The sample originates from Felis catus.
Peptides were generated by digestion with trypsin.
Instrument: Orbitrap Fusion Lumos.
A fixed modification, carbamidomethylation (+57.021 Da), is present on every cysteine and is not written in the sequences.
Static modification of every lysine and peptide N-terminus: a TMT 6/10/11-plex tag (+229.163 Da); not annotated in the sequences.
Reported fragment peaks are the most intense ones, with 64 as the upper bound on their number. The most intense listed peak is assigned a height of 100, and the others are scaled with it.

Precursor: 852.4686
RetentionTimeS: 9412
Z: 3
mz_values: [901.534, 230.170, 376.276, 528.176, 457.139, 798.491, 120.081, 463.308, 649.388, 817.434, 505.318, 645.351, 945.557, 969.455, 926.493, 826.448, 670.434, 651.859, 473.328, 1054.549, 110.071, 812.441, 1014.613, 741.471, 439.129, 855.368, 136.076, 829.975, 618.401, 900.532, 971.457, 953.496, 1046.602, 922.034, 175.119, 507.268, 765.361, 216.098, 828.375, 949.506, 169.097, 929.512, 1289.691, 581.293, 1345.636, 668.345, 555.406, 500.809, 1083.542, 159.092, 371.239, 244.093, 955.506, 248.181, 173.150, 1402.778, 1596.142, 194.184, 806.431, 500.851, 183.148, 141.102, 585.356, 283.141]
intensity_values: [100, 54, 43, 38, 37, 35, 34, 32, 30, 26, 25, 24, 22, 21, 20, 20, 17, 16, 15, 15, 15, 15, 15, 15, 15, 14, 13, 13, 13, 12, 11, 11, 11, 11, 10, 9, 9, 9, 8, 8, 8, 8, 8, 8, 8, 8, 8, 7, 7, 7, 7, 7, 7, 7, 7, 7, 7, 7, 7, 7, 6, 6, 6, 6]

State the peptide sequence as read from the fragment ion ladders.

The neutral mass of the precursor (m/z 852.4686, 3+) is 2554.384 Da.

Start at 19.018 (water plus a proton) and follow the y series from the C-terminus:
y1 376.276: +357.258 = K(+229.16)
y2 463.308: +87.032 = S
y3 649.388: +186.080 = W
y4 812.441: +163.053 = Y
y5 926.493: +114.052 = N
y6 1054.549: +128.056 = Q
Taking the last y ion from MH+ leaves 1500.84 = an open gap

b ions read from the N-terminal end; the starting point is a proton (1.007):
b(n) 555.406: +554.399 = an open gap
b(n) 670.434: +115.028 = D
b(n) 741.471: +71.037 = A
b(n) 798.491: +57.020 = G
b(n) 945.557: +147.066 = F
b(n) 1046.602: +101.045 = T
b(n) 1289.691: +243.089 = tentatively D + Q, or E + N, or G + W, order unknown
b(n) 1402.778: +113.087 = L/I

b 1402.778 plus y 1054.549 differs from the neutral mass plus two protons by 99.07 = V

Sequence with mass gaps: (554.399 Da)DAGFT(243.089 Da)LVQNYWSK. L = Leu or Ile.

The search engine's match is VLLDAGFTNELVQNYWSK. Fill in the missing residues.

Gap 554.399 -> (+229.16)-VLL (554.399)
Gap 243.089 -> NE (243.086)
The peptide's calculated mass is 2554.384 Da.

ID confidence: 99%
Peak identities:
* 230.17 = cleaved tag
* 376.28 = y1
* 798.49 = b6
* 120.08 = F immonium
* 463.31 = y2
* 649.39 = y3
* 945.56 = b7
* 926.49 = y5
* 670.43 = b4
* 1054.55 = y6
* 812.44 = y4
* 741.47 = b5
* 136.08 = Y immonium
* 1046.60 = b8
* 1289.69 = b10
* 555.41 = b3
* 159.09 = W immonium
* 244.09 = int DAG
* 1402.78 = b11